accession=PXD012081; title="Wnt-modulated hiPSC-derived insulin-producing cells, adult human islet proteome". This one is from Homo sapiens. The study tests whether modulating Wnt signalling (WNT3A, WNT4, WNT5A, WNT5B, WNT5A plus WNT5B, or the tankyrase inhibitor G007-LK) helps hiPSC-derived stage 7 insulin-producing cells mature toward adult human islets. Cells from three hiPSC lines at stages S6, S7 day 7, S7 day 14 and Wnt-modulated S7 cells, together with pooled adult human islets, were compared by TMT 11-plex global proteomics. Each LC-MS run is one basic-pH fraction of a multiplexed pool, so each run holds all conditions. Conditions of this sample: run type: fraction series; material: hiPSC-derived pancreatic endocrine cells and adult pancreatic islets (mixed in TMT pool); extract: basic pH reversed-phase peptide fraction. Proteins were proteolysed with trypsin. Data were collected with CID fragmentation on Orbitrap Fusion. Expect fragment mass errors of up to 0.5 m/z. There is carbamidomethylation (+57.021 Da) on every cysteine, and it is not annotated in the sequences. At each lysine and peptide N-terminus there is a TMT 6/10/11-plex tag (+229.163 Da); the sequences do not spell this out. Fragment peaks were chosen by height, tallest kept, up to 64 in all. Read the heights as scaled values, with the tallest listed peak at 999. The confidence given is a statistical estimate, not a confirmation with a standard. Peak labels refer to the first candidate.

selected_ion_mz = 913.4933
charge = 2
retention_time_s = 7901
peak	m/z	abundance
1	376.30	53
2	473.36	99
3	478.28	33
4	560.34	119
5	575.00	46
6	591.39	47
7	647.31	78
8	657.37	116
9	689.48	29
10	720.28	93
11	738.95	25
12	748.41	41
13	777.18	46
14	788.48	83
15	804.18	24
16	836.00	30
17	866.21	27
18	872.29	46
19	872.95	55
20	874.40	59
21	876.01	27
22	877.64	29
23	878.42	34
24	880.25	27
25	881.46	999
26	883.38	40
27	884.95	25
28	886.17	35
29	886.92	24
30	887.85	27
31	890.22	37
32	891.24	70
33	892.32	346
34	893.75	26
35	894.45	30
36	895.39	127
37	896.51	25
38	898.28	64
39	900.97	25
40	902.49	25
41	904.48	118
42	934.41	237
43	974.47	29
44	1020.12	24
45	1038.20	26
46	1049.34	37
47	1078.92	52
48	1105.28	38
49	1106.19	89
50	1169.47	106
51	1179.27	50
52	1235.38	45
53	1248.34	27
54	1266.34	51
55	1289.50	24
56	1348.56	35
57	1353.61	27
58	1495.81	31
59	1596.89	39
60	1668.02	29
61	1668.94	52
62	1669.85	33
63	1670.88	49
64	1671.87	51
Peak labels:
376.30,y1
478.28,b2
560.34,y3
591.39,b3
647.31,y4
720.28,b4
777.18,b5
874.40,b6-18
892.32,b6
904.48,precursor-18^2+
934.41,y6
1049.34,y7
1106.19,y8
1235.38,y9
1266.34,b9
1348.56,y10
1495.81,y11
Best match: TFLEGDWTSPSK (prob. 0.98)
Error: +3.1 ppm
Share of listed intensity explained: 34%
Bonds covered: 9 of 11
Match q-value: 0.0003
Order not shown by the fragments: W7-T8, P10-S11